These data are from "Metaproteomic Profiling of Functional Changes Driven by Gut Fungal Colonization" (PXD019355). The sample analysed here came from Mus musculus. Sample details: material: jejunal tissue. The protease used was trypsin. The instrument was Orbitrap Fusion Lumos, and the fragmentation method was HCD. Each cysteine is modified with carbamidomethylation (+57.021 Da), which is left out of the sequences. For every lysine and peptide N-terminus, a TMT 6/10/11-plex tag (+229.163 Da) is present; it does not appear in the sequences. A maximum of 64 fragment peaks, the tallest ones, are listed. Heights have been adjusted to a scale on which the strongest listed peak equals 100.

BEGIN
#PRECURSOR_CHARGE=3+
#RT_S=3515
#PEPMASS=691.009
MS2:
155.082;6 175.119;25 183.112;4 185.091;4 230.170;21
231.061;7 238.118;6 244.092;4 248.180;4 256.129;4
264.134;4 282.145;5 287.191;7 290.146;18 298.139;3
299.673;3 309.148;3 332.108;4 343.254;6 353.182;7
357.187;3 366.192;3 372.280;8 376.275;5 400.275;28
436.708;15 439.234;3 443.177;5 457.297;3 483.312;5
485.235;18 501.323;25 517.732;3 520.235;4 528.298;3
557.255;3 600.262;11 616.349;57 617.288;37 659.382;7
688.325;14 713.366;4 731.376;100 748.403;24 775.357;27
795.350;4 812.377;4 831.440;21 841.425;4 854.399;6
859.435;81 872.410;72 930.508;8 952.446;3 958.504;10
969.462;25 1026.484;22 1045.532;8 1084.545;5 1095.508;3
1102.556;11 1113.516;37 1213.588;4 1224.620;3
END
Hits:
- GLTDDQVSGPPSAPTEDR - high
Modifications: only the fixed ones
Elemental formula: C83[13C]4H140N23[15N]O34
Theoretical neutral mass: 2070.0068 Da
Peptide ends: one end was not made by the enzyme
Residues the ladder does not order: T15-E16
Fragment assignments:
mz,ion
731.38,b5
859.44,b6
872.41,y8
616.35,b4
617.29,y5
1113.52,y11
400.28,b2
775.36,y7
175.12,y1
969.46,y9
501.32,b3
1026.48,y10
831.44,a6
230.17,tag ion
485.24,y9++
290.15,y2
436.71,y8++
688.33,y6
1102.56,b9
600.26,y5-NH3
958.50,b7
1045.53,b8
372.28,a2
930.51,a7
287.19,b1
353.18,int PPSA
231.06,int DD
155.08,int GP
854.40,y8-H2O
238.12,int PSA-H2O
443.18,int PTED
282.15,int PPS
1084.55,b9-H2O
483.31,b3-H2O
520.24,y4
332.11,int TDD
713.37,b5-H2O
185.09,int PS
244.09,int DQ
256.13,int PSA
841.43,b6-H2O
264.13,int PPS-H2O
1095.51,y11-H2O
309.15,y5++